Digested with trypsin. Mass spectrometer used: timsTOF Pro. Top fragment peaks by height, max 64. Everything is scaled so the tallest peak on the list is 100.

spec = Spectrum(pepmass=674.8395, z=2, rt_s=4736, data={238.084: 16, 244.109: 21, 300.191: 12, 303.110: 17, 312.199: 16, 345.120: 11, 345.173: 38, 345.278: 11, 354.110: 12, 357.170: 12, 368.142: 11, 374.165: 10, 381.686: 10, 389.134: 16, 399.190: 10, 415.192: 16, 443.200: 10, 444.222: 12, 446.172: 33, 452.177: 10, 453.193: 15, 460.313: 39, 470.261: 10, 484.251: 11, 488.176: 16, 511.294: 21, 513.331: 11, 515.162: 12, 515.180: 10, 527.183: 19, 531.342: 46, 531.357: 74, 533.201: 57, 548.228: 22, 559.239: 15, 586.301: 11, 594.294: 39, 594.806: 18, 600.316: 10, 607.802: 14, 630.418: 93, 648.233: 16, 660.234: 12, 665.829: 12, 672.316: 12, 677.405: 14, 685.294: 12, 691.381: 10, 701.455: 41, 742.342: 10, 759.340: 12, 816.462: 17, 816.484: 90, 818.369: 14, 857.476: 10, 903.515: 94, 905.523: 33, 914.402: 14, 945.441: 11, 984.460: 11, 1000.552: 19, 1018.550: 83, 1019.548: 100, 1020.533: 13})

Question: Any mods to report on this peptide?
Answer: None.

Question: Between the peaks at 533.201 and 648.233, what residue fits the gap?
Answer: The two peaks differ by 115.032; this matches aspartate (D), residue mass 115.027.

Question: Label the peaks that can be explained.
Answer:
460.31 → y4
531.36 → y5 +A
630.42 → y6 +V
701.46 → y7 +A
816.48 → y8 +D
903.52 → y9 +S
1018.55 → y10 +D
446.17 → b4
533.20 → b5 +S
648.23 → b6 +D
513.33 → y5-H2O
594.29 → y11-NH3++
515.18 → b5-H2O
984.46 → b10-H2O
665.83 → parent-H2O++
244.11 → internal-GW
389.13 → internal-DSDA
1019.55 → y10 iso1

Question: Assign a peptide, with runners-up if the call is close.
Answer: SGWDSDAVALLSK
Estimated probability: 0.99

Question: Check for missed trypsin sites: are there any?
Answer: None present.

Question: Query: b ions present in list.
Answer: b4, b5 and b6.